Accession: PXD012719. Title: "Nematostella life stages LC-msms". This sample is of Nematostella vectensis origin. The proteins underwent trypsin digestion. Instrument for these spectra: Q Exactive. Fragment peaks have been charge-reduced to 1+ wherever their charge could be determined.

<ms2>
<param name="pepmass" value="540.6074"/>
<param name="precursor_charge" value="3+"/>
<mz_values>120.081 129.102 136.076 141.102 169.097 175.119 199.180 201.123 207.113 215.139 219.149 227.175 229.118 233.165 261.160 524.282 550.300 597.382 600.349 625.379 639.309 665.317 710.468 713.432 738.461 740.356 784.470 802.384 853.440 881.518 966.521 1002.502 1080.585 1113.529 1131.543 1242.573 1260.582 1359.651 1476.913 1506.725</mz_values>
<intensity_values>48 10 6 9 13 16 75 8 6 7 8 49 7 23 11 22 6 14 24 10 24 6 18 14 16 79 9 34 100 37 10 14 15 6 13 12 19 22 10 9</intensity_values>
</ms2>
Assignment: IFVEESIHDEFVR - 99%
Elemental formula: C74H110N18O23; Theoretical neutral mass: 1618.7991 Da; Precursor error: +0.8 ppm; Matched intensity: 28%; Protein: Aldehyde dehydrogenase domain-containing protein (NEMVEDRAFT_v1g245626, A7SJA5); Location: 296-308; Organism: Nematostella vectensis; Neutral mass: 1618.800 Da; Order not fixed by the main ion series: S6-I7, E10-V12
Assignments: imm. F 120.081; y_1 175.119; a_2 233.165; b_2 261.160; y_4 550.300; y_5 665.317; y_6 802.384; y_8 1002.502; y_9-H2O 1113.529; y_9 1131.543; y_10-H2O 1242.573; y_10 1260.582; y_11 1359.651; y_12 1506.725